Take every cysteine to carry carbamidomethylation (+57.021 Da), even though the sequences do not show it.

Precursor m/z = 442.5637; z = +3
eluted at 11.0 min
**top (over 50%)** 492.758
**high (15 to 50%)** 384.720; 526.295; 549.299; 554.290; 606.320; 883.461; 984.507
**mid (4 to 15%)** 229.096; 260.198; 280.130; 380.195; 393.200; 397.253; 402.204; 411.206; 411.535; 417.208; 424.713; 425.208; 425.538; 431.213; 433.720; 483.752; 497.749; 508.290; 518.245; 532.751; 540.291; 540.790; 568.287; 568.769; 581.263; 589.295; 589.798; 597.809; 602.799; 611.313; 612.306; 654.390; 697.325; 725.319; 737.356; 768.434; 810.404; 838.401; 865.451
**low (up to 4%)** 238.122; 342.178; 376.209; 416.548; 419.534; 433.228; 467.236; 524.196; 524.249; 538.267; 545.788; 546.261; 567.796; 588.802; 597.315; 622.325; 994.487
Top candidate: NNITDNKEHLK - high, 99%
Chemical formula: C55H92N18O20 | Theoretical neutral mass: 1324.6735 Da | Error: -3.2 ppm | Precursor neutral mass: 1324.669 Da | Residues the ladder does not order: L10-K11
Interpreted peaks:
260.198 → y2
397.253 → y3
526.295 → y4
654.390 → y5
768.434 → y6
384.720 → y6++
883.461 → y7
984.507 → y8
492.758 → y8++
549.299 → y9++
606.320 → y10++
342.178 → b3
508.290 → y4-H2O
376.209 → y6-NH3++
865.451 → y7-H2O
433.228 → y7-H2O++
433.720 → y7-NH3++
483.752 → y8-H2O++
540.291 → y9-H2O++
540.790 → y9-NH3++
597.315 → y10-H2O++
597.809 → y10-NH3++
425.208 → b4-H2O

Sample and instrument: The biological source of the sample is Flavobacterium sp. F52. Protein cleavage by trypsin. Tandem mass spectra were obtained on Orbitrap Fusion.